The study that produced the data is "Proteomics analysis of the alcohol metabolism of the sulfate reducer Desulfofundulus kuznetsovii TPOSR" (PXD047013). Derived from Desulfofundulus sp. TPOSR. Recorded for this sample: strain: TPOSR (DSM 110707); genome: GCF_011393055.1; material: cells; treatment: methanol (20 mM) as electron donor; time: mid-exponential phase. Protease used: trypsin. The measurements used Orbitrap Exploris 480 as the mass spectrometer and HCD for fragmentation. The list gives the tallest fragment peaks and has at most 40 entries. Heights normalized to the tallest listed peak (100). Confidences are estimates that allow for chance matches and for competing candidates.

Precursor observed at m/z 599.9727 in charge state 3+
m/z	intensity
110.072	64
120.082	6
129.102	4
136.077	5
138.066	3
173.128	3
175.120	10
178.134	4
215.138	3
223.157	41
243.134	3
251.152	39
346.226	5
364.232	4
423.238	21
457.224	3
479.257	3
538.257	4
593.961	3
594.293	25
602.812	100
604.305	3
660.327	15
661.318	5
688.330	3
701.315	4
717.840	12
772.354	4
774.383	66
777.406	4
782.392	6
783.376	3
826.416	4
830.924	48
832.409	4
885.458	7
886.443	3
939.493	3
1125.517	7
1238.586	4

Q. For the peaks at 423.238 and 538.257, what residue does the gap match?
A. A difference of 115.019 is observed; it matches aspartate (D), residue mass 115.027.

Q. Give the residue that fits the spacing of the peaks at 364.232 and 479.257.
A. The peaks are 115.025 apart, matching aspartate (D) with residue mass 115.027.

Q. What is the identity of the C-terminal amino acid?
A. Arginine, symbol R.

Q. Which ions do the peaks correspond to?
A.
m/z 110.072: imm. H
m/z 120.082: imm. F
m/z 136.077: imm. Y
m/z 175.120: y_1
m/z 223.157: a_2
m/z 251.152: b_2
m/z 346.226: b_3-H2O
m/z 364.232: b_3
m/z 423.238: y_3
m/z 457.224: b_7(2+)
m/z 479.257: b_4
m/z 538.257: y_4
m/z 593.961: precursor-H2O(3+)
m/z 594.293: b_5
m/z 602.812: y_9(2+)
m/z 660.327: y_10(2+)
m/z 688.330: b_11(2+)
m/z 717.840: y_11(2+)
m/z 772.354: y_6
m/z 774.383: y_12(2+)
m/z 830.924: y_13(2+)
m/z 885.458: y_7

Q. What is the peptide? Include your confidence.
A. HLIDDYRLAYDTFR
P(correct): 99%
Runners-up: none in contention

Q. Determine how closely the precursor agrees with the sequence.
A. Calculated m/z 599.9688 implies an error of +6.5 ppm.

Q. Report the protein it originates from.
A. Dissimilatory-type sulfite reductase subunit beta (dsrB, A0A6N7IRC3, Desulfofundulus thermobenzoicus), residues 360 to 373; the same sequence is also encoded elsewhere (other genes: 1).

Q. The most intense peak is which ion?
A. m/z: 602.812 | Ion: y_9(2+) | Description: the last 9 residues (YRLAYDTFR), charge 2+

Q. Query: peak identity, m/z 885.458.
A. m/z 885.458 corresponds to y_7, i.e. the last 7 residues (LAYDTFR), charge 1+.